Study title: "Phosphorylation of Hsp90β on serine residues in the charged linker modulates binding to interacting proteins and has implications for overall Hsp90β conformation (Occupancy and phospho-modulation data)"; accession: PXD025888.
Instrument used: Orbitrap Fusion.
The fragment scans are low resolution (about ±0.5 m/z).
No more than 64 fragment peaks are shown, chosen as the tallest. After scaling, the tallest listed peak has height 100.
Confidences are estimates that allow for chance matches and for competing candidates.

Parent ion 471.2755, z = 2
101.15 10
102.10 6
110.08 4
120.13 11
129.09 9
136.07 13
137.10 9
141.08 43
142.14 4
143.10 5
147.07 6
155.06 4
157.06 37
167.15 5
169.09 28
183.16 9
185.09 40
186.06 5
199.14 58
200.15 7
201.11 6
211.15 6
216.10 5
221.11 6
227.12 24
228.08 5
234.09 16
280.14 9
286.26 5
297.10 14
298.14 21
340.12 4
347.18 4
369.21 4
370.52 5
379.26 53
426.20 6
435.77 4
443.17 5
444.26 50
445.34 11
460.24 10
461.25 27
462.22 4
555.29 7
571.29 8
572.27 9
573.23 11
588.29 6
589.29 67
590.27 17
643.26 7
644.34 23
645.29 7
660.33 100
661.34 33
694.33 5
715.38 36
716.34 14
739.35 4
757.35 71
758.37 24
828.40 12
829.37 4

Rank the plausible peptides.
LAPAQYIR(+10.01) 0.99

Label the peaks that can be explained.
136.07 = Y immonium, 157.06 = a2+, 185.09 = y1+ or b2+, 280.14 = y2-H2O+, 298.14 = y2+, 379.26 = y6++, 443.17 = y3-H2O+, 461.25 = y3+, 571.29 = y4-H2O+, 572.27 = y4-NH3+, 589.29 = y4+, 590.27 = y4+ isotope, 643.26 = y5-NH3+, 644.34 = b6+, 645.29 = b6+ isotope, 660.33 = y5+, 661.34 = y5+ isotope, 757.35 = y6+, 758.37 = y6+ isotope, 828.40 = y7+, 829.37 = y7+ isotope

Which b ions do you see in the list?
b6.

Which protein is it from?
SNW domain-containing protein 1 (SNW1, Q13573), residues 171 to 178.

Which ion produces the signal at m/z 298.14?
Ion y2+ is the peak at m/z 298.14: the last 2 residues (IR), charge 1+.